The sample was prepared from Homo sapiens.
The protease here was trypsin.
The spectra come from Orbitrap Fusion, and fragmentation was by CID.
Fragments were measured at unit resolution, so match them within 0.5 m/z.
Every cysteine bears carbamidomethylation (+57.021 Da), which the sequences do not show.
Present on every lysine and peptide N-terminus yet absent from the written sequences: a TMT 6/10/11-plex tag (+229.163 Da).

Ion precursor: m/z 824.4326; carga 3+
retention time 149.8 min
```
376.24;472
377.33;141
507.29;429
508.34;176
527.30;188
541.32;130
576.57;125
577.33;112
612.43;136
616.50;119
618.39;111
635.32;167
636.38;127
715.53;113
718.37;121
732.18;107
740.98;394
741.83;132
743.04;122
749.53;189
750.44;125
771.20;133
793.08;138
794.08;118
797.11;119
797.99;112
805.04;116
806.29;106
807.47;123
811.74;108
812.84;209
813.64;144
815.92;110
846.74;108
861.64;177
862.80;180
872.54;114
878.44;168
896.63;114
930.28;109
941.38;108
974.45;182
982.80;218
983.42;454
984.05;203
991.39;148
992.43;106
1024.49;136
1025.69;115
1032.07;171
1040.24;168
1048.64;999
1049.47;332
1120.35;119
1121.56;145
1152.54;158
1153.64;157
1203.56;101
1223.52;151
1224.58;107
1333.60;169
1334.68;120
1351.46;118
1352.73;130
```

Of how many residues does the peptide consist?
19 residues.

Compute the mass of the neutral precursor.
(m/z − 1.00728) × 3 = 2470.276 Da.

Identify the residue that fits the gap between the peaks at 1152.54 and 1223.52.
Observed 70.98, residue mass 71.04, matched to alanine (A).

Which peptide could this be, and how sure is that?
{"PSLPAEAEGAAQELENQMK": "99%"}

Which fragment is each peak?
b18++ at 1048.64; y1 at 376.24; b17++ at 983.42; y2 at 507.29; b13++ at 740.98; b3 at 527.30; y2 isotope at 508.34; y5 at 878.44; y3 at 635.32; b10 at 1152.54; b11 at 1223.52; y6 at 991.39; y1 isotope at 377.33; b11++ at 612.43; b8 at 1024.49; b9++ at 541.32; b11 isotope at 1224.58; y6 isotope at 992.43

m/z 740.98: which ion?
m/z 740.98: b13++, the first 13 residues (PSLPAEAEGAAQE), charge 2+.

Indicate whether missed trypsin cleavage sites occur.
No, none.

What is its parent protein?
Transmembrane protein 120A (TMEM120A, Q9BXJ8), residues 70 to 88.